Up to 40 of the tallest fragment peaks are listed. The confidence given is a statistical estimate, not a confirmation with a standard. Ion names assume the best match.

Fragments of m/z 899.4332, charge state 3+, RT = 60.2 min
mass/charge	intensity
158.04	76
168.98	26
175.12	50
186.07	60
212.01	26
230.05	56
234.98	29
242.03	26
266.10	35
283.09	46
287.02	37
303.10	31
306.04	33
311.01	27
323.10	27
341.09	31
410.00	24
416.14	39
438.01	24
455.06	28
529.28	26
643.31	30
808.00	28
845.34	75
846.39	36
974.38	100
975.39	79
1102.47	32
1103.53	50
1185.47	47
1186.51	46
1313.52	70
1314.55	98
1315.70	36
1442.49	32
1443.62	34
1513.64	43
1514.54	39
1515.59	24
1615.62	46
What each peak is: 175.12 y1, 303.10 y2, 416.14 y3, 529.28 y4, 643.31 y5, 845.34 y7, 974.38 y8, 1102.47 y9, 186.07 b2, 410.00 b8^2, 168.98 b2-NH3, 455.06 b5-NH3, 158.04 a2, 846.39 y7+i, 975.39 y8+i
Match: NANDGISM(+15.99)AQTAEGAM(+15.99)KETTNILQR, probability 90%
Modifications: oxidation on M8 and oxidation on M16
Elemental formula: C107H182N34O43S2
Theoretical neutral mass: 2695.2541 Da
Bond coverage: 10 of 24
Residues whose order the peaks leave open: N1-A2, N3-M8, A9-M16

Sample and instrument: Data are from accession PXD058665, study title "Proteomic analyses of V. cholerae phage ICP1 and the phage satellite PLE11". The study covers Vibrio cholerae O1 biovar El Tor str. N16961 and Vibrio phage ICP1_2006_E. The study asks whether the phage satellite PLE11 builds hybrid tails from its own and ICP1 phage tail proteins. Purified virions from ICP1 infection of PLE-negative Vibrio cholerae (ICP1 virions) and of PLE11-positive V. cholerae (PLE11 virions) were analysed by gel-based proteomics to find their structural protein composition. Conditions of this sample: strain: ICP1_2006_Dha_E deltaCRISPR deltacas2-3; material: purified ICP1 virions; genotype: PLE-negative host; treatment: infection with ICP1_2006_Dha_E deltaCRISPR deltacas2-3 at MOI 2.5. Enzyme: trypsin. MS/MS on Orbitrap Fusion Lumos, fragmentation by HCD. Fragment m/z values are accurate only to about 0.5.